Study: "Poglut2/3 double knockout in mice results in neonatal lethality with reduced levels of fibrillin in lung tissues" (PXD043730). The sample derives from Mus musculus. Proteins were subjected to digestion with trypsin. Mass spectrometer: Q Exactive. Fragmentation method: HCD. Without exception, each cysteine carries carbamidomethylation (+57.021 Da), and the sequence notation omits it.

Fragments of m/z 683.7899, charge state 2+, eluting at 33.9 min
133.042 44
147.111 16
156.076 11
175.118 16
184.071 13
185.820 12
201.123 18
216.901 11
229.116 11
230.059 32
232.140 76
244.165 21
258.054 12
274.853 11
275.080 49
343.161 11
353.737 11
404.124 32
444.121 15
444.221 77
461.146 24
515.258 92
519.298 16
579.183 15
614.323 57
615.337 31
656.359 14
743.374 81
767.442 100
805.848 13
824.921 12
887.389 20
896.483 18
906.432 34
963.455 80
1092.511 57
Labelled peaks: 175.118 [y1 +R], 232.140 [y2 +G], 444.221 [y4 +PD], 515.258 [y5 +A], 614.323 [y6 +V], 743.374 [y7 +E], 906.432 [y8 +Y], 963.455 [y9 +G], 1092.511 [y10 +E], 275.080 [b2 +CN], 404.124 [b3 +E], 461.146 [b4 +G], 258.054 [b2-NH3], 444.121 [b4-NH3], 133.042 [a1]
ID: CNEGYEVAPDGR (99%)
Modified residues: only the fixed ones
Chemical formula: C55H83N17O22S
Monoisotopic mass: 1365.5619 Da
Matched intensity: 64%
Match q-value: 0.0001
Protein match: Fibrillin-1 (Fbn1, Q61554)
Precursor neutral mass: 1365.565 Da
Residues the ladder does not order: C1-N2, P9-D10